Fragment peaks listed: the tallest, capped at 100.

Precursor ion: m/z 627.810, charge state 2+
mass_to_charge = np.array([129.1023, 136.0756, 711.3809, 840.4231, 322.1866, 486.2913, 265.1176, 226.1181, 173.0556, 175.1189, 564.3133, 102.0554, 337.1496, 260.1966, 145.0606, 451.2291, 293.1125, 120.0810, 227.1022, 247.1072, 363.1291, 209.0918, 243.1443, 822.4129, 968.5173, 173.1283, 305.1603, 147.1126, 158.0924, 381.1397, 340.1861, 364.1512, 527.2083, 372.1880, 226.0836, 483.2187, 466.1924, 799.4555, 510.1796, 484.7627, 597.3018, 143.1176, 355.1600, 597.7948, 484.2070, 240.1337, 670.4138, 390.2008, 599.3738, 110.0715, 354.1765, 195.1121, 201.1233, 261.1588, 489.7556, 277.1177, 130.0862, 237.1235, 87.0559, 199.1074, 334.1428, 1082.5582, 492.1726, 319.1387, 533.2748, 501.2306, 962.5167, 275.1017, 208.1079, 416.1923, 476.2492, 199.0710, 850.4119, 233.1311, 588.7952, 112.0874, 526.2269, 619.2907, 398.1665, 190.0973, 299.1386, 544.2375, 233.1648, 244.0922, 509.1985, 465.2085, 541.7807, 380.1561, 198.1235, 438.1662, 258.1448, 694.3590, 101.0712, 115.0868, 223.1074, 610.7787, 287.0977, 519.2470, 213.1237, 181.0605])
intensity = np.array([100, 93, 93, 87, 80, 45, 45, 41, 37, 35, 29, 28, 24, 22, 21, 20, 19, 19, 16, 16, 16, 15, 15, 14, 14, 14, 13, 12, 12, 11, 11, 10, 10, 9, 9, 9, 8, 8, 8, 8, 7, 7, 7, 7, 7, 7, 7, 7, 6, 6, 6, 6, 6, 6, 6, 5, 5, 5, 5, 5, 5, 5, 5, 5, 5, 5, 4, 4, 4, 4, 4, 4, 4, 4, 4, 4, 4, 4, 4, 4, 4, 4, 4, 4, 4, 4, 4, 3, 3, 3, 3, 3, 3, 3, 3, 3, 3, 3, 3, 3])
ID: (+43.01)-ENKEFLEFR (near certain)
Modified residues: carbamylation on the N-terminus
Monoisotopic mass: 1253.6041 Da
Matched peaks: Imm-N 87.0559, Imm-E 102.0554, Imm-R-NH3 112.0874, Imm-F 120.0810, a1 145.0606, y1-NH3 158.0924, b1 173.0556, y1 175.1189, internal FL-CO 233.1648, internal KE-H2O 240.1337, internal NK 243.1443, internal KE 258.1448, internal FL 261.1588, internal EF 277.1177, b2 287.0977, y2-NH3 305.1603, y2 322.1866, b5-H2O++ 337.1496, internal NKE-H2O 354.1765, internal NKE 372.1880, internal EFL 390.2008, b3-NH3 398.1665, y3 451.2291, y7-NH3++ 476.2492, y7++ 484.7627, internal EFLE 519.2470, b4-H2O 526.2269, b4-NH3 527.2083, y8-NH3++ 533.2748, y8++ 541.7807, b4 544.2375, y4 564.3133, precursor-NH3++ 619.2907, y5-NH3 694.3590, y5 711.3809, y6-H2O 822.4129, y6 840.4231, y7 968.5173, y8 1082.5582

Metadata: The analysed material came from Homo sapiens. Sample conditions: material: lung tissue; clinical group: lung squamous cell carcinoma tumor; method: label-free LC-MS/MS, Q Exactive, basic reversed-phase fractionation; fraction: bRPLC fraction 06. The peptides come from proteins digested with trypsin. The spectra were recorded with HCD fragmentation.